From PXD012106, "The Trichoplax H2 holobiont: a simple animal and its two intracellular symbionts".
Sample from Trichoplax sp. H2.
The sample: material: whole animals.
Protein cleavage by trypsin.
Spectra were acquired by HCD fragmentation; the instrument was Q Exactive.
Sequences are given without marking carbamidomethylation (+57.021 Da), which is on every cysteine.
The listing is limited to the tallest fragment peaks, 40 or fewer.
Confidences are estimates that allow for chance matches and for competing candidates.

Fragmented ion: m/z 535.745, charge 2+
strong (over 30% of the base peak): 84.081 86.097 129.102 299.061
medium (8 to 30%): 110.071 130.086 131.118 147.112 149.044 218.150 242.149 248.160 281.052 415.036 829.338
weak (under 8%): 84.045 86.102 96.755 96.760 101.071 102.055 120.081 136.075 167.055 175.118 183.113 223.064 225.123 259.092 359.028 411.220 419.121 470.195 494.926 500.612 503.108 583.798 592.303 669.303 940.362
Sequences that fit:
- IQCEEYTK (prob. 0.99)
Modified residues: only the fixed ones | Theoretical neutral mass: 1069.4750 Da | Backbone bonds with an ion: 5 of 7 | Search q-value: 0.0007 | From protein: Cullin family profile domain-containing protein (TRIADDRAFT_24582, B3RTK6) | Residues: 78-85 | Observed mass: 1069.475 Da | Residues whose order the peaks leave open: I1-Q2
Explained peaks:
147.112  y1
248.160  y2
411.220  y3
669.303  y5
829.338  y6
242.149  b2
129.102  y1-H2O
130.086  y1-NH3
940.362  y7-NH3
470.195  y7-H2O²⁺
225.123  b2-NH3
419.121  internal-CEE
84.045  imm E-H2O
84.081  imm K-NH3
86.097  imm L/I
101.071  imm Q
102.055  imm E
136.075  imm Y